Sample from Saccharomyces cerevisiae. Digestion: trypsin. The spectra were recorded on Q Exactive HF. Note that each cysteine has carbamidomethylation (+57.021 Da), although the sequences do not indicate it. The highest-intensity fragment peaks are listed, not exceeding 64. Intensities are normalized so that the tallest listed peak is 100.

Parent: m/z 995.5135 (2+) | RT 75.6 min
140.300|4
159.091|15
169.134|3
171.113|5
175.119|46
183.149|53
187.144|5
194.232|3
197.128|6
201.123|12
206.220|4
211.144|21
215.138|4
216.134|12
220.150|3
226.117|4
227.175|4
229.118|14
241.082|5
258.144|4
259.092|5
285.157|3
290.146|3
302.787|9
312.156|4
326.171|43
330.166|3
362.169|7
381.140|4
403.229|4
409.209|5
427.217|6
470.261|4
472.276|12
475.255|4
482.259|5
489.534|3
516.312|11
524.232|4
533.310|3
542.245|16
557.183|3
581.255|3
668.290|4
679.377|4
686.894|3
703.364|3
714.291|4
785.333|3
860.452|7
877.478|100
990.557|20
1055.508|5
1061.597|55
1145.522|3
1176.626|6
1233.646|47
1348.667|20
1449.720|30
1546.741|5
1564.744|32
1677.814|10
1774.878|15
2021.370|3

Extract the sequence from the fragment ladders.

From precursor m/z 995.5135 and charge 2+, the neutral mass comes to 1989.012 Da.

The y-ion series, read from the C-terminus, with a start of 19.018 (water plus a proton):
y1 175.119: +156.101 = R
y2 290.146: +115.027 = D
y3 403.229: +113.083 = L/I
y4 516.312: +113.083 = L/I
y5 679.377: +163.065 = Y
y7 877.478: +198.101 = a gap that could be P + T
y8 990.557: +113.079 = L/I
y9 1061.597: +71.040 = A
y10 1176.626: +115.029 = D
y11 1233.646: +57.020 = G
y12 1348.667: +115.021 = D
y13 1449.720: +101.053 = T
y14 1564.744: +115.024 = D
y16 1774.878: +210.134 = a gap that could be L/I + P
Gap between the last y ion and the whole peptide (MH+): 215.14 = a gap that could be K + S

From these steps alone: (215.14 Da)(210.134 Da)DTDGDAL(198.101 Da)YLLDR. Any L could be I.

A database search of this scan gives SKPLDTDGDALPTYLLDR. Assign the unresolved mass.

215.14 Da is SK, whose residues add up to 215.127.
210.134 Da is PL, whose residues add up to 210.137.
198.101 Da is PT, whose residues add up to 198.100.
Its calculated mass is 1989.005 Da, and the precursor gives 1989.012.

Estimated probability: 99%
Assigned peaks: 175.119 [y1], 290.146 [y2], 403.229 [y3], 516.312 [y4], 679.377 [y5], 877.478 [y7], 990.557 [y8], 1061.597 [y9], 1176.626 [y10], 1233.646 [y11], 1348.667 [y12], 1449.720 [y13], 1564.744 [y14], 1774.878 [y16], 216.134 [b2], 860.452 [y7-NH3], 1546.741 [y14-H2O], 183.149 [PL-CO internal], 201.123 [LD-CO internal], 211.144 [PL internal], 227.175 [LL internal], 229.118 [LD internal], 312.156 [LDT-H2O internal], 326.171 [PLD internal], 330.166 [LDT internal], 362.169 [PTY internal], 427.217 [PLDT internal], 475.255 [LPTY internal], 542.245 [PLDTD internal], 703.364 [PTYLLD internal]